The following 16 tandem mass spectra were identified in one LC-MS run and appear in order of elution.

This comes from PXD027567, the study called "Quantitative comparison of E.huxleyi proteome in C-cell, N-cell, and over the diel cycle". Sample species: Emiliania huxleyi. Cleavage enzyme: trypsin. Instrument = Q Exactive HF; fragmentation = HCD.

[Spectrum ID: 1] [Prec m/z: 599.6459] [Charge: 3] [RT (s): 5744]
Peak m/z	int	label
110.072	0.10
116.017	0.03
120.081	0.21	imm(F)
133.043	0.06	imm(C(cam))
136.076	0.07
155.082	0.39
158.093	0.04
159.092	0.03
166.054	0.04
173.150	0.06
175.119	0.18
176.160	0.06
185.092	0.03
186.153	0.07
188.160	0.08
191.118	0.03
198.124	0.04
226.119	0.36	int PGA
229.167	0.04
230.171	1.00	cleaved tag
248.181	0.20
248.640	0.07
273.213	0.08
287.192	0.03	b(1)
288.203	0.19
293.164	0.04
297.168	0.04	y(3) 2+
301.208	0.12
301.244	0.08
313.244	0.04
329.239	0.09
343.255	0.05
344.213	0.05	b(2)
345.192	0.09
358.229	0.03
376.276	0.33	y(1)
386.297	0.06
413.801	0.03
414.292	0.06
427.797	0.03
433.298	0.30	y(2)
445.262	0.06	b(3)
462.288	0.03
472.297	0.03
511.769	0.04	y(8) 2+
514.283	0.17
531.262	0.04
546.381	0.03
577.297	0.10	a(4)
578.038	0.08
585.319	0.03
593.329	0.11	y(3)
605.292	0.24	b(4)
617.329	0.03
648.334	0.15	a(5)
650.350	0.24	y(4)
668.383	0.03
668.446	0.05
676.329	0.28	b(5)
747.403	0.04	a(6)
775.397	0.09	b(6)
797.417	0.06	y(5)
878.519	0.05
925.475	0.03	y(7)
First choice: [TMT6plex]-GGTC[Carbamidomethyl]AVPGAFGC[Carbamidomethyl]GK[TMT6plex]
Match confidence: 99%
Chemical formula: C71[13C]8H127N19[15N]2O22S2 | Matched intensity: 55%

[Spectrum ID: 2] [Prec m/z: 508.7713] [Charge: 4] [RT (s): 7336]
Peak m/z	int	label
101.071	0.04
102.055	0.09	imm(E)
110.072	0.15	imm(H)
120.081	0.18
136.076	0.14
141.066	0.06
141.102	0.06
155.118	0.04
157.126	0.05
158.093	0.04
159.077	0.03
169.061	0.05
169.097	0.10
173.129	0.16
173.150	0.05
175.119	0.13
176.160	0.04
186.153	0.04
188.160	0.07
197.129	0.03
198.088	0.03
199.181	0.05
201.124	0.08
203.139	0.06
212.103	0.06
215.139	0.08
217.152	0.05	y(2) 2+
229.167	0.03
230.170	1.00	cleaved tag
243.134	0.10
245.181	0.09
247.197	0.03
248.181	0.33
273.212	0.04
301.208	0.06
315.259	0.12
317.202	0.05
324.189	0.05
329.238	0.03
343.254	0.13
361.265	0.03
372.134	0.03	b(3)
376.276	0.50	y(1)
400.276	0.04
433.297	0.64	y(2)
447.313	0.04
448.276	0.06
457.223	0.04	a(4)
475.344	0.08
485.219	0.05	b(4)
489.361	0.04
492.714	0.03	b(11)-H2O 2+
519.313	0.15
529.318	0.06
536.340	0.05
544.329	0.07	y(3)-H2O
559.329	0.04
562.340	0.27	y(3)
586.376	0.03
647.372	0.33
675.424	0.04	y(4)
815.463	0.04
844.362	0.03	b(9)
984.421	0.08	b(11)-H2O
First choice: M[Oxidation]SHISTGGGASLELLEGK[TMT6plex]
Match confidence: 85%
Close rivals: none of these - 15%
Chemical formula: C83[13C]4H147N22[15N]O30S | Matched intensity: 45%

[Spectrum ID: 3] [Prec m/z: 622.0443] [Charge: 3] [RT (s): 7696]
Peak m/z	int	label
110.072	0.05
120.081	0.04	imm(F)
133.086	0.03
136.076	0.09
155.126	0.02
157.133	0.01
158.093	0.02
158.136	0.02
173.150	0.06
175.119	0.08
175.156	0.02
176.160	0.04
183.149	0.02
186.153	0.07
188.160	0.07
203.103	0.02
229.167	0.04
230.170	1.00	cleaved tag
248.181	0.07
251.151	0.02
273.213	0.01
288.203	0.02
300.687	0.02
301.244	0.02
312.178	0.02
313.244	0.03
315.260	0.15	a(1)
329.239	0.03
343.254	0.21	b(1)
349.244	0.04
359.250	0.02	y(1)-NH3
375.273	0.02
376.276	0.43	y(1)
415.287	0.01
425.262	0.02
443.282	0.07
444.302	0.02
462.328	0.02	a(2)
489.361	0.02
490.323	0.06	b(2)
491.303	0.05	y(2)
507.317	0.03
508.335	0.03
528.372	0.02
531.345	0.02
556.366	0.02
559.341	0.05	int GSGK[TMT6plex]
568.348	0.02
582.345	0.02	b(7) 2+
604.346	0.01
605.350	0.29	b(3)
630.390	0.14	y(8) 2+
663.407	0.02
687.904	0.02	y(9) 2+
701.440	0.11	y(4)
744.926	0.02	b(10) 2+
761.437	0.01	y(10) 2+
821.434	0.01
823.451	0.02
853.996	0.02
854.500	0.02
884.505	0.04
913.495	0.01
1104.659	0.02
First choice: [TMT6plex]-IFN[Deamidated]GSGK[TMT6plex]PIDK[TMT6plex]
Match confidence: 99%
Chemical formula: C77[13C]12H145N16[15N]3O23 | Matched intensity: 65%

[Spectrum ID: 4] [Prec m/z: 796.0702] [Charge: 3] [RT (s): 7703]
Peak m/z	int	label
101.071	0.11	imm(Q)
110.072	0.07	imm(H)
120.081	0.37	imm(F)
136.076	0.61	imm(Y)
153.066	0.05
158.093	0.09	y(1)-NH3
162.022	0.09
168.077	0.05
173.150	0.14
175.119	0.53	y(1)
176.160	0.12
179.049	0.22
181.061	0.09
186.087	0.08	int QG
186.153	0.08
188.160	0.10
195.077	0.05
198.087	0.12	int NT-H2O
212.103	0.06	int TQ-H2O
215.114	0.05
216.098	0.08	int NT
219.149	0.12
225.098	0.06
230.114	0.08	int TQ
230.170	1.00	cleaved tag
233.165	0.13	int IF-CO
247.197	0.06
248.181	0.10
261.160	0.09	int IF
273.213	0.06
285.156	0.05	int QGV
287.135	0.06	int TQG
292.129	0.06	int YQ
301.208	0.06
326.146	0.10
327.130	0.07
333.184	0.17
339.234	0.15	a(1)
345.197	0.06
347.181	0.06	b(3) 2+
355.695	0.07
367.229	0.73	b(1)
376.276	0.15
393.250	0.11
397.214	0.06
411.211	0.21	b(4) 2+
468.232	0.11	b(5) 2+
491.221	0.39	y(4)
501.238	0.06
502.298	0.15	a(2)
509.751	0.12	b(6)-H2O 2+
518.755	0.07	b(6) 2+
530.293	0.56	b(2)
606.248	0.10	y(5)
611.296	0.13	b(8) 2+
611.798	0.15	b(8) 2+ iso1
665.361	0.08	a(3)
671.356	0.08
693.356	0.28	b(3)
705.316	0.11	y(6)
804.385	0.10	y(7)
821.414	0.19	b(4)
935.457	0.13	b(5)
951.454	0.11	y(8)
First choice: [TMT6plex]-HYYQNTQGVIFVVDSNDR picked at isotope +2
Match confidence: 99%
Chemical formula: C103[13C]4H159N28[15N]O33 | Matched intensity: 76%

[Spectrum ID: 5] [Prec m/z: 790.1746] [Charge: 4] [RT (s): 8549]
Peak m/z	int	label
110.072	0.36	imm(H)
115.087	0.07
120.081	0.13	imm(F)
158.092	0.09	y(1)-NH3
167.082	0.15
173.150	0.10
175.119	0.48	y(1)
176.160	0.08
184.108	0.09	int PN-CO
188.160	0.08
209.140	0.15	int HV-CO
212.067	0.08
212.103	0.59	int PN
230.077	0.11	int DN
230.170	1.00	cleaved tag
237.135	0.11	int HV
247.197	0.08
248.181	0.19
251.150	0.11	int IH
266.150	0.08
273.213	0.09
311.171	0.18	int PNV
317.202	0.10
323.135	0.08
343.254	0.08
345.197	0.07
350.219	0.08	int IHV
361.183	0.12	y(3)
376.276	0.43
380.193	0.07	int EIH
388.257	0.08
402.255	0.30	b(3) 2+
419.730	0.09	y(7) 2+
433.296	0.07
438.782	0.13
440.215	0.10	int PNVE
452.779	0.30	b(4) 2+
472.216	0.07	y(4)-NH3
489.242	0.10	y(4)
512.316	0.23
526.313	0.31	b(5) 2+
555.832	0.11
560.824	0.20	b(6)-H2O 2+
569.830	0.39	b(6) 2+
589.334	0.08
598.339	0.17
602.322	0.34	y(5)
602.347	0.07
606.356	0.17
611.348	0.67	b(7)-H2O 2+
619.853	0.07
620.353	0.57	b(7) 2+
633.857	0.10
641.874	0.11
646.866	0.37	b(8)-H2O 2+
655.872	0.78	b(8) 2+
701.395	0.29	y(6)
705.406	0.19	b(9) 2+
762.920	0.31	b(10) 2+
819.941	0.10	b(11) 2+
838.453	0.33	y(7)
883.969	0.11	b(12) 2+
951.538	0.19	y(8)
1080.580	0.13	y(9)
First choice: [TMT6plex]-K[TMT6plex]SETFSTAVDNQPNVEIHVLQGER picked at isotope +1
Match confidence: 98%
Chemical formula: C131[13C]8H224N36[15N]2O45 | Matched intensity: 76%

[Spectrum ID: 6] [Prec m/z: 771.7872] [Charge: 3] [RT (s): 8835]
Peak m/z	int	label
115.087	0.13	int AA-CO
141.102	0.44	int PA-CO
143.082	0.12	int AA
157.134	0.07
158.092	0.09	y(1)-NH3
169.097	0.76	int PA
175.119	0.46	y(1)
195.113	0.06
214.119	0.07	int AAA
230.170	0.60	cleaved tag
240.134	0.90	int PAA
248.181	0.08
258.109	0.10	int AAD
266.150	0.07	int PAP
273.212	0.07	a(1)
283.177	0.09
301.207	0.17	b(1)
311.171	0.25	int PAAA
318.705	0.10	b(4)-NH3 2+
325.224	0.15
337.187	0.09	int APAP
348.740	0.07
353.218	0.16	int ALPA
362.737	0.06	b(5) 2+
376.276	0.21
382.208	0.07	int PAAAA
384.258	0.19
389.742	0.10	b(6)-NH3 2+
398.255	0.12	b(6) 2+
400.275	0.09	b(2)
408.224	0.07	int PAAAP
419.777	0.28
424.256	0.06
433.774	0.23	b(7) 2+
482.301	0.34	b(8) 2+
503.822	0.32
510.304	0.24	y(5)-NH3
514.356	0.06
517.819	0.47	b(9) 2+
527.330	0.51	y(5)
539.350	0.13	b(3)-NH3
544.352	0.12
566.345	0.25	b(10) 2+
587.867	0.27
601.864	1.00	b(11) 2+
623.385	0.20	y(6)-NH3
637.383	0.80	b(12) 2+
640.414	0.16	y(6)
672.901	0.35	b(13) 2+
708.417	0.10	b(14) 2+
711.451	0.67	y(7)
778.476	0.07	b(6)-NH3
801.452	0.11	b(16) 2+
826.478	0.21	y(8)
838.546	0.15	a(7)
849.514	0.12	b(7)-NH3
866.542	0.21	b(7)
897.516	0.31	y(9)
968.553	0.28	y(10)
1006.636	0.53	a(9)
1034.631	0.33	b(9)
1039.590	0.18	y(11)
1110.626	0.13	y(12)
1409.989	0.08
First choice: [TMT6plex]-AVRPAAAPAPAAAAADALPAAIR picked at isotope +1
Match confidence: 99%
Chemical formula: C100[13C]4H175N30[15N]O28 | Matched intensity: 86%

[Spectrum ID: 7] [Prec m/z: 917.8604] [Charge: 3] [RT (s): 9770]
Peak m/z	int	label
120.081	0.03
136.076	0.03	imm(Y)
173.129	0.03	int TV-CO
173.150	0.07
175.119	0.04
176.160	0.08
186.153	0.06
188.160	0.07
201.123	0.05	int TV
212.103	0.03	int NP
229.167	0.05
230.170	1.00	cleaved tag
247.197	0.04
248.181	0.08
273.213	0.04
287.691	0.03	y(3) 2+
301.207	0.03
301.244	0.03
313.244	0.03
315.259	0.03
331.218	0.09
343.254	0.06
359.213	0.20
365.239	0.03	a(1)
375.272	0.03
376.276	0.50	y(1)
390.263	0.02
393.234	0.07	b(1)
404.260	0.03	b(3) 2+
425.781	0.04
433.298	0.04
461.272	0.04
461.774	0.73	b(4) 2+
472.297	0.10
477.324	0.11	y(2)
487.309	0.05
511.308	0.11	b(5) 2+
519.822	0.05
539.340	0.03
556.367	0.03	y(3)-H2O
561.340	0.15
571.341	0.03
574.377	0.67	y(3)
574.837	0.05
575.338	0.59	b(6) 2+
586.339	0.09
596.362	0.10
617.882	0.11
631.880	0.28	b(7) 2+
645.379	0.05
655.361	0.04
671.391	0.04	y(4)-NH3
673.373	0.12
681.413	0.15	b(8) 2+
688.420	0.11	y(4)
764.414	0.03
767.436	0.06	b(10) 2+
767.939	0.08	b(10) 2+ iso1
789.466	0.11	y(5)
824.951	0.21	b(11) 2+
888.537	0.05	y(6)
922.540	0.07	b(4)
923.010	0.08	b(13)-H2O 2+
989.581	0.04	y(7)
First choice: [TMT6plex]-YGK[TMT6plex]DVQIVGDDLTVTNPTK[TMT6plex] picked at isotope +1
Match confidence: 99%
Chemical formula: C114[13C]12H207N26[15N]3O38 | Matched intensity: 71%

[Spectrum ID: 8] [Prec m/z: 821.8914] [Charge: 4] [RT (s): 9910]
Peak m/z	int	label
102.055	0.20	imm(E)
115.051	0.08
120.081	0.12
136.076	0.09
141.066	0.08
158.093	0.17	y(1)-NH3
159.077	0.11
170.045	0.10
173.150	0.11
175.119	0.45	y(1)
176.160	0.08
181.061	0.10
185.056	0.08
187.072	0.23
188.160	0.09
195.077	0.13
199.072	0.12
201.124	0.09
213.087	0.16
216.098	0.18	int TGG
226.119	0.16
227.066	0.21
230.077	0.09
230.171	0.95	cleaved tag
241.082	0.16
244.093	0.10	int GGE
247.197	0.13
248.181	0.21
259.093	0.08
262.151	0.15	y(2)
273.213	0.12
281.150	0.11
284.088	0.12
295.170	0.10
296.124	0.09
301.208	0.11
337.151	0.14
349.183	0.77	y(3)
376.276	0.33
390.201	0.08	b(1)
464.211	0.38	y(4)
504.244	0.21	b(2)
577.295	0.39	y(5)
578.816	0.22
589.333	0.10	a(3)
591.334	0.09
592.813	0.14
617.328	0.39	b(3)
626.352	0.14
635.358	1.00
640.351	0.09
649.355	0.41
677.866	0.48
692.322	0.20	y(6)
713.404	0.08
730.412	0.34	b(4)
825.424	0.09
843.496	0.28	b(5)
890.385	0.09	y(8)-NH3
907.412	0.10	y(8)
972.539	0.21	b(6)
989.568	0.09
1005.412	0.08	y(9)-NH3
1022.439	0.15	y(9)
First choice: [TMT6plex]-C[Carbamidomethyl]NILLEM[Oxidation]ELGVTGGEEDGVDNTDIDSSR picked at isotope +1
Match confidence: 90%
Chemical formula: C130[13C]4H220N35[15N]O55S2 | Matched intensity: 47%

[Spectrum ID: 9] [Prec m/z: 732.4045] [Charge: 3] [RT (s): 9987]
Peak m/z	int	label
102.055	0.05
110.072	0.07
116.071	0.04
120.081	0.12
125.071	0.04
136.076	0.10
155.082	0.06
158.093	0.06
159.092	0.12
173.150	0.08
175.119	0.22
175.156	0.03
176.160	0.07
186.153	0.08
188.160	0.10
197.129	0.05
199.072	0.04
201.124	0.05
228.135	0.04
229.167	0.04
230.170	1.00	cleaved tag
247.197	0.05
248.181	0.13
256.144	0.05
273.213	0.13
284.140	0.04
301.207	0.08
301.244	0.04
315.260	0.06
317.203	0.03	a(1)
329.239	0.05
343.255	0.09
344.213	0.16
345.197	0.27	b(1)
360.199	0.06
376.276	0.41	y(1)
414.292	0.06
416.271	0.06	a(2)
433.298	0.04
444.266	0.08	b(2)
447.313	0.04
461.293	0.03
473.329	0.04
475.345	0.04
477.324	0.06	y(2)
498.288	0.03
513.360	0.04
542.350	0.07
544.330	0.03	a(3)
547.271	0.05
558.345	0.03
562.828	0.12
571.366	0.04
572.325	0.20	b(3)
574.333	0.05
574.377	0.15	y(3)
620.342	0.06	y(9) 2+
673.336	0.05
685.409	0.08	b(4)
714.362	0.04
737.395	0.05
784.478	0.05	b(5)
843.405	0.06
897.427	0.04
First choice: [TMT6plex]-DVQIVGDDLTVTNPTK[TMT6plex], carrying a sodium ion in place of a proton (+21.982 Da) at an undetermined site
Match confidence: 90%

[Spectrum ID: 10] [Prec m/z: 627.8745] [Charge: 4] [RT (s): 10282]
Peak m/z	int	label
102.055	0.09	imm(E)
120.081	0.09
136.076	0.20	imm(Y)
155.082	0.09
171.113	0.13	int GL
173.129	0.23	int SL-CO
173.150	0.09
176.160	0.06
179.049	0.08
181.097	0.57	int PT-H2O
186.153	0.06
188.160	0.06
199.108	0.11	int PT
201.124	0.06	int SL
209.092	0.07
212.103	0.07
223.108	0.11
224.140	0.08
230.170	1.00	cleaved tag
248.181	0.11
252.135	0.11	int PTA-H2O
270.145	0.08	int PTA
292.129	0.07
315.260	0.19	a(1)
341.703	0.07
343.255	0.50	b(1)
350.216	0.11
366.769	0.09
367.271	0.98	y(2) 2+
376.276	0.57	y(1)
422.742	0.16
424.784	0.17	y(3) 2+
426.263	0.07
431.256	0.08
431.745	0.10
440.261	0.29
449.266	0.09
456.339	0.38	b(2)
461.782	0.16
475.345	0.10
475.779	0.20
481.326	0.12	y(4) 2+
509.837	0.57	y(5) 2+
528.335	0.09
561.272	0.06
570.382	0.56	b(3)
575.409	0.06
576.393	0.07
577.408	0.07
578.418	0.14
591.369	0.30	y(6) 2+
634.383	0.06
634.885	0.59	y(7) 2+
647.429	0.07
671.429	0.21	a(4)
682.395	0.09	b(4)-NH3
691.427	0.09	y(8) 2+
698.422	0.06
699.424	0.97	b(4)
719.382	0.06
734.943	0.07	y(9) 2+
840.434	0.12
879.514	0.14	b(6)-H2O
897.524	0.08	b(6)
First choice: [TMT6plex]-IINEPTAASLSYGLDK[TMT6plex]K[TMT6plex] picked at isotope +1
Match confidence: 99%
Chemical formula: C105[13C]12H194N23[15N]3O33 | Matched intensity: 73%

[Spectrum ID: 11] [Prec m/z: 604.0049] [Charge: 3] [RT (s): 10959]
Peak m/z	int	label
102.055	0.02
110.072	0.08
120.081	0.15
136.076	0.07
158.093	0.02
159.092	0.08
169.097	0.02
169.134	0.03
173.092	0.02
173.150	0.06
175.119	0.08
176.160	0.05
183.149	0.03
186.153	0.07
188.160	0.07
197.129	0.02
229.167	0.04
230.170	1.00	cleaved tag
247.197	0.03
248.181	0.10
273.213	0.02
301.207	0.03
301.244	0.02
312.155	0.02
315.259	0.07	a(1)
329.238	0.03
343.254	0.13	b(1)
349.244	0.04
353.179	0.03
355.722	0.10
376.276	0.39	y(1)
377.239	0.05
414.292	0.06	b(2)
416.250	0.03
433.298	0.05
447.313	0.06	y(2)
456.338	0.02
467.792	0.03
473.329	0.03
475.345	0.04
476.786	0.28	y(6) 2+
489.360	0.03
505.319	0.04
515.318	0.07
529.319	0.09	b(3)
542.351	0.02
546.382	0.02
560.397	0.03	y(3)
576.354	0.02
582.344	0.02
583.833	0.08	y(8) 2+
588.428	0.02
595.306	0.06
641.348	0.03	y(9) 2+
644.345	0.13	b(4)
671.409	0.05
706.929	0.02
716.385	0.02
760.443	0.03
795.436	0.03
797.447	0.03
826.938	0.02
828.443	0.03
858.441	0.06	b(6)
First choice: [TMT6plex]-LADDVDLEQLAK[TMT6plex] + a sodium ion in place of a proton (+21.982 Da) (site open)
Match confidence: 90%

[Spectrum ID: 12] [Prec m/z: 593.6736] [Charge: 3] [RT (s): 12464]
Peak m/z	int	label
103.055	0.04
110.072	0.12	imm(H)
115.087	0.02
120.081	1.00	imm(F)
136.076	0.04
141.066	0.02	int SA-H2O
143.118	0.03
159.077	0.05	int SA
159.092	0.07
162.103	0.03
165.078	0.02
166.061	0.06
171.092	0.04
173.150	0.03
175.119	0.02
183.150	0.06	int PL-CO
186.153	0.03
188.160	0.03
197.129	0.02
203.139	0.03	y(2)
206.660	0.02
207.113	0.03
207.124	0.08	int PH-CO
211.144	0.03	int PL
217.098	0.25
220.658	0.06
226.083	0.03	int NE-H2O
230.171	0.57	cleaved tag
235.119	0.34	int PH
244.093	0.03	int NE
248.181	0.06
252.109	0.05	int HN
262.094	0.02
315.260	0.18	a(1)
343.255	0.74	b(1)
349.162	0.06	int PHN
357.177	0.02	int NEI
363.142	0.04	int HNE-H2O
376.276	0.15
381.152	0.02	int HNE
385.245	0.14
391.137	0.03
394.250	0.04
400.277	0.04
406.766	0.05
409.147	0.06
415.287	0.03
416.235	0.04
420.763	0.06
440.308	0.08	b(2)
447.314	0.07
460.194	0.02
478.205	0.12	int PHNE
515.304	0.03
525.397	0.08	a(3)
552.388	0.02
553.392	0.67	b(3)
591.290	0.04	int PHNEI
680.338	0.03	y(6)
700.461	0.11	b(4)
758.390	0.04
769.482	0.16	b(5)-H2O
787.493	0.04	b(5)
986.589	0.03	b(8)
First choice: [TMT6plex]-IPLFSAAGLPHNEIA
Match confidence: 99%
Chemical formula: C80[13C]4H132N19[15N]O22 | Matched intensity: 73%

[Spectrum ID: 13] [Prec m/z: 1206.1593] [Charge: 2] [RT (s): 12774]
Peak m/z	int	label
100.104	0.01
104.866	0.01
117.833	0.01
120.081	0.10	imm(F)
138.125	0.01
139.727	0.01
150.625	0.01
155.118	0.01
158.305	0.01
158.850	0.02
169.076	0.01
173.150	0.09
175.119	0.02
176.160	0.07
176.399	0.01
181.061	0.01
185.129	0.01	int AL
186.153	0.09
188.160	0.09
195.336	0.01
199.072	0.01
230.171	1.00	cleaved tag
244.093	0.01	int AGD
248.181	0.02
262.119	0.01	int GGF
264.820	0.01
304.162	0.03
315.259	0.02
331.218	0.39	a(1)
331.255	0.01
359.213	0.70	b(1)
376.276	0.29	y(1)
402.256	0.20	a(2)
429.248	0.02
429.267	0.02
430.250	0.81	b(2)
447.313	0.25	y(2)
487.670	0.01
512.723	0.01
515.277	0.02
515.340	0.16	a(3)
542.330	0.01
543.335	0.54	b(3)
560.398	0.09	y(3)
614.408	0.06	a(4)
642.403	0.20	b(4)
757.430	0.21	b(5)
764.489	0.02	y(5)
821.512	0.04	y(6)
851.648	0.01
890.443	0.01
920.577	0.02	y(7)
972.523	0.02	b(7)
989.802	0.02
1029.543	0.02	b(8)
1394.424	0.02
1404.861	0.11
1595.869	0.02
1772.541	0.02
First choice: [TMT6plex]-EALVDTNGAGDAFVGGFLAK[TMT6plex] picked at isotope +1
Match confidence: 99%
Chemical formula: C103[13C]8H174N24[15N]2O33 | Matched intensity: 85%

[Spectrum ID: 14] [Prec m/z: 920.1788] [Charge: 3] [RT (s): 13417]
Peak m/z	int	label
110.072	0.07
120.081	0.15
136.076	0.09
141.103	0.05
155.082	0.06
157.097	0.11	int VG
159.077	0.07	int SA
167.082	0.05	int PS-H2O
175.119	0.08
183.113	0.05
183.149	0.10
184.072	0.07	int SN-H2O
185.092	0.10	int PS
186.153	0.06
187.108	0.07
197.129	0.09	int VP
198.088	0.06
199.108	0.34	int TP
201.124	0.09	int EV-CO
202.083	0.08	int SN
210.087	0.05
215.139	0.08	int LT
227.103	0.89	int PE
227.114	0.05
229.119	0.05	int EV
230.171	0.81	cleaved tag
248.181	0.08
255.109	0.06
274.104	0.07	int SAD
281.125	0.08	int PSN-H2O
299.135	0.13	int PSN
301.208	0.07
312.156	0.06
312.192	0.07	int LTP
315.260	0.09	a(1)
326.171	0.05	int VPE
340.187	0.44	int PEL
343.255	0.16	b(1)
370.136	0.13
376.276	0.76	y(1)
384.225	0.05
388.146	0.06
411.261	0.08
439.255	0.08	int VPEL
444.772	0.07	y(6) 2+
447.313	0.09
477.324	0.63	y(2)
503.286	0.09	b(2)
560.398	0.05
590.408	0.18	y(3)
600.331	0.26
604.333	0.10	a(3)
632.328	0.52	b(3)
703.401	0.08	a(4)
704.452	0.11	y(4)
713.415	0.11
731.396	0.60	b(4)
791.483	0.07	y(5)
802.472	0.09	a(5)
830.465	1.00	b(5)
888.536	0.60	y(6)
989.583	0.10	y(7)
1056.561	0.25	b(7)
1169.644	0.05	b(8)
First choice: [TMT6plex]-LC[Carbamidomethyl]EVVPELVGGSADLTPSNLTK[TMT6plex] picked at isotope +1
Match confidence: 99%
Chemical formula: C115[13C]8H207N27[15N]2O39S | Matched intensity: 82%

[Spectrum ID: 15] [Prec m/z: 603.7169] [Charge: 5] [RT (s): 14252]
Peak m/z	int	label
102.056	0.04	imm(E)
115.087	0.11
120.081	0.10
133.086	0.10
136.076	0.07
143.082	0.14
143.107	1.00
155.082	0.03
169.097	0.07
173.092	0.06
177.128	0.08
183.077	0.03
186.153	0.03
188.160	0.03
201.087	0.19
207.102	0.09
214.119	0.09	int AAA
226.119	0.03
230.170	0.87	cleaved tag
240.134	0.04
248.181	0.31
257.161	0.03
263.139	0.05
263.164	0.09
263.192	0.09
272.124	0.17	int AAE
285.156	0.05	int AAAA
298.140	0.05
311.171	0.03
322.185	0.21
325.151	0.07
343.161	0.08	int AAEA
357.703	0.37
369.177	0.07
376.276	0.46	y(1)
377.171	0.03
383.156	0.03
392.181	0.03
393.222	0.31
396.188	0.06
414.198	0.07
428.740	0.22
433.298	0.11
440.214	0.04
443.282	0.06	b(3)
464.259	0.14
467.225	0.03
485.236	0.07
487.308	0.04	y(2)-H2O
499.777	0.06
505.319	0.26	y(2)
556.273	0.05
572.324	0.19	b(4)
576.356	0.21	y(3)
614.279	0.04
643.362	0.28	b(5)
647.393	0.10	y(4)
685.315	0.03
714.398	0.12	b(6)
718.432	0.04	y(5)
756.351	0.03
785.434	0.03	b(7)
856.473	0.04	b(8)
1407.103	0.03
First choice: [TMT6plex]-AAAEAAAAAAEAEAAAAAEAAAAEAAAAEK[TMT6plex] picked at isotope +1
Match confidence: 90%
Chemical formula: C121[13C]8H211N33[15N]2O47 | Matched intensity: 39%

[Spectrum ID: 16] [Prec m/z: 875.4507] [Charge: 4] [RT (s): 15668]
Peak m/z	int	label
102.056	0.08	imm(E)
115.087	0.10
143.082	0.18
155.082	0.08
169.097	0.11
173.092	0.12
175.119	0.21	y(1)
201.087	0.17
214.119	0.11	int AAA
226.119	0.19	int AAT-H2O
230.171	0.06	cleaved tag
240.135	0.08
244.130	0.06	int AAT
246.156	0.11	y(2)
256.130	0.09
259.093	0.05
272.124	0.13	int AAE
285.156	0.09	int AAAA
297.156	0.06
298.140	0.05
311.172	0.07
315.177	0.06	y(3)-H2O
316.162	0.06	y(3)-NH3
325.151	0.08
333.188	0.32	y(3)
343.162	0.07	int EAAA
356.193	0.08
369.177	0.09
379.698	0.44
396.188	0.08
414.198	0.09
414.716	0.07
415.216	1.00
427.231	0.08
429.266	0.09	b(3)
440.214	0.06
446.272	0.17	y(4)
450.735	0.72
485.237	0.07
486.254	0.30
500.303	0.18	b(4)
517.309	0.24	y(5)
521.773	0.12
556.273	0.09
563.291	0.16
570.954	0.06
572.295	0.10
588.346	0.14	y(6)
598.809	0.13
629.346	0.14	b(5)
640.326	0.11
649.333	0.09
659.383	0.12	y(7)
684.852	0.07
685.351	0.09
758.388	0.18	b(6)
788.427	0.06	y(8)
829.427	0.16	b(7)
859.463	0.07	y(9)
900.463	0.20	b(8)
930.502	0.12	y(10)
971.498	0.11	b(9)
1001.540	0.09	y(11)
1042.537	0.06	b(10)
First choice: [TMT6plex]-AGAAEEAAAATATAAEAAAAEAAAAAAAAAAEAAALSAR picked at isotope +1
Match confidence: 99%
Chemical formula: C142[13C]4H242N43[15N]O55 | Matched intensity: 41%